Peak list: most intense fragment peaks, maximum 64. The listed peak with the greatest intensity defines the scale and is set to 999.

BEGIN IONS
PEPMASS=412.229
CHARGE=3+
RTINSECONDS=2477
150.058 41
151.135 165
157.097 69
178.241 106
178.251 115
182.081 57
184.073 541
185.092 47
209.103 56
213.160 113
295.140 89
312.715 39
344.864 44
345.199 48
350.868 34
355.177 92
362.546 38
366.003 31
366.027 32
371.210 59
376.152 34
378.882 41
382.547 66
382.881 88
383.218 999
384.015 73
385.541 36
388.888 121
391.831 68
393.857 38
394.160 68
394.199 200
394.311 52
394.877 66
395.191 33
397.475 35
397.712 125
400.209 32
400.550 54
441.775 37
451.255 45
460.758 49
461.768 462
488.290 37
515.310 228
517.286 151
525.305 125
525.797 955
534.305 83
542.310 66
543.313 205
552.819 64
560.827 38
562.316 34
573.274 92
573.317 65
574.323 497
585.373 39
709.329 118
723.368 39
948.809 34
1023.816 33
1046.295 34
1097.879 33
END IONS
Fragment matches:
mz,ion
383.22,y9 3+
525.80,y8 2+
574.32,y9 2+
461.77,y7 2+
543.31,b9 2+
517.29,y8-NH3 2+
295.14,b3-H2O
534.31,b9-H2O 2+
157.10,a2
185.09,b2
451.26,b7 2+
150.06,y1
350.87,y8 3+
Assignment: SPQYRLRIAM (confidence 0.99)
Modified residues: none
Elemental formula: C54H91N17O14S
Monoisotopic mass: 1233.6652 Da
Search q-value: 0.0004
Taxon: Homo sapiens
Stretches of unproven order: Y4-R7, I8-A9

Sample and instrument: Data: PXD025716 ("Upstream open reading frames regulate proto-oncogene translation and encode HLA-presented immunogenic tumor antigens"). The sample comes from Homo sapiens. Sample preparation did not include digestion with a protease. Note that fragmentation was by CID.